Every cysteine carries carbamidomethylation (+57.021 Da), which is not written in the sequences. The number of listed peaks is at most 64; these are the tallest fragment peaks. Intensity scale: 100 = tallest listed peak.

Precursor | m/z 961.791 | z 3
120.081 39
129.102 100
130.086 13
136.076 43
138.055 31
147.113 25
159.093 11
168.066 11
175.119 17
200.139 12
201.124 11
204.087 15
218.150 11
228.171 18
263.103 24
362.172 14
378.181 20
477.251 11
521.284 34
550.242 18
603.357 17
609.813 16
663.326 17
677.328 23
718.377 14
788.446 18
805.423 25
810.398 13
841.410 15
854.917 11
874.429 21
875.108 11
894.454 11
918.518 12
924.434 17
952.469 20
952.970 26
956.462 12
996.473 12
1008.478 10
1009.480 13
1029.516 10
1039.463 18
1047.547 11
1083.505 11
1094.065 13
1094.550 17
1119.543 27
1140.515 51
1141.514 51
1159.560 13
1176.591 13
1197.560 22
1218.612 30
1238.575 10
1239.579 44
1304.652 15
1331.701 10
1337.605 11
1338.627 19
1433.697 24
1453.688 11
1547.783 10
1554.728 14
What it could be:
1. FDVKIDSSDESNIEQEEIKAEVCAK (confidence 99%)
Mods: only the fixed ones | Chemical formula: C121H195N31O48S | Calculated monoisotopic mass: 2882.3491 Da | Intensity explained: 43% | Bonds covered: 19 of 24 | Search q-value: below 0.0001 | Measured neutral mass: 2882.351 Da
Labelled peaks:
120.081 39 imm. F
129.102 100 y1-H2O
130.086 13 y1-NH3
136.076 43 ?
138.055 31 ?
147.113 25 y1
159.093 11 ?
168.066 11 ?
175.119 17 ?
200.139 12 y2-H2O
201.124 11 y2-NH3
204.087 15 ?
218.150 11 y2
228.171 18 ?
263.103 24 b2
362.172 14 b3
378.181 20 y3
477.251 11 y4
521.284 34 ?
550.242 18 ?
603.357 17 b5
609.813 16 ?
663.326 17 ?
677.328 23 y6
718.377 14 b6
788.446 18 ?
805.423 25 b7
810.398 13 ?
841.410 15 y22+++
854.917 11 ?
874.429 21 y15++
875.108 11 ?
894.454 11 ?
918.518 12 y8
924.434 17 ?
952.469 20 ?
952.970 26 ?
956.462 12 ?
996.473 12 y17++
1008.478 10 ?
1009.480 13 ?
1029.516 10 ?
1039.463 18 ?
1047.547 11 y9
1083.505 11 y19++
1094.065 13 ?
1094.550 17 ?
1119.543 27 ?
1140.515 51 ?
1141.514 51 ?
1159.560 13 y10-NH3
1176.591 13 y10
1197.560 22 y21++
1218.612 30 ?
1238.575 10 ?
1239.579 44 ?
1304.652 15 y11
1331.701 10 ?
1337.605 11 b12
1338.627 19 ?
1433.697 24 y12
1453.688 11 ?
1547.783 10 ?
1554.728 14 ?

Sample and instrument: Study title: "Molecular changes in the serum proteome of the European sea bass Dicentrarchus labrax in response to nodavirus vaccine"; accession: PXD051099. Source organism: Dicentrarchus labrax. Recorded for this sample: material: blood serum. Protease used: trypsin. Instrument: Orbitrap Exploris 480.